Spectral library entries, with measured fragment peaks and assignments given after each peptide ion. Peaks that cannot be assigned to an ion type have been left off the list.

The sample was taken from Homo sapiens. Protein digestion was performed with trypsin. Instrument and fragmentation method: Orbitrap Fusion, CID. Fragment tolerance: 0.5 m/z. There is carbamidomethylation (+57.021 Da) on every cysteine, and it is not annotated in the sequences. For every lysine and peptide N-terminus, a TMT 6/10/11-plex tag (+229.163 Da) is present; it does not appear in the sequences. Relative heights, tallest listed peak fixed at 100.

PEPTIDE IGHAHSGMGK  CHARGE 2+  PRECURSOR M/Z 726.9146
343.17 (50) b(1)
433.11 (27) y(2)
608.26 (41) b(4)
621.35 (47) y(4)
708.47 (60) y(5)
717.70 (100) precursor-H2O^2
745.36 (35) b(5)
832.27 (53) b(6)
916.40 (80) y(7)
1020.60 (29) b(8)
1110.57 (29) y(9)
How sure: very strong